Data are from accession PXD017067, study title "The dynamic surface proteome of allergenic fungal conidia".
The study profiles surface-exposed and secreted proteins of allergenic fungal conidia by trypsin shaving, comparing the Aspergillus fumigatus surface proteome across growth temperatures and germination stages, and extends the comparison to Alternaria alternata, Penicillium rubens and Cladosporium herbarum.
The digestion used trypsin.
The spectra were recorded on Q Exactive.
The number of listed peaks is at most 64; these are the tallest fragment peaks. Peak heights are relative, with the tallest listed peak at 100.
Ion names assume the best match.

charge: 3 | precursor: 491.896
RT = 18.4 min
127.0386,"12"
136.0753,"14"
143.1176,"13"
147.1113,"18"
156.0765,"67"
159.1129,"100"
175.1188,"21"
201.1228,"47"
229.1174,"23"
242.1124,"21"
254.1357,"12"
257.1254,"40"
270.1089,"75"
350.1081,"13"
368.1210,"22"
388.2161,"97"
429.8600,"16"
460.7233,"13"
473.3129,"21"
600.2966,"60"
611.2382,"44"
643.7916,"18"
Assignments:
m/z 156.0765: y1 +H
m/z 257.1254: y2 +T
m/z 254.1357: y4++ +HI
m/z 368.1210: b3 +DDH
m/z 611.2382: b6 +SVG
m/z 350.1081: b3-H2O
Candidate peptides: {"DDHSVGIENHITH": 0.90}
Modified residues: none
Calculated mass: 1472.6644 Da
Share of listed intensity explained: 26%
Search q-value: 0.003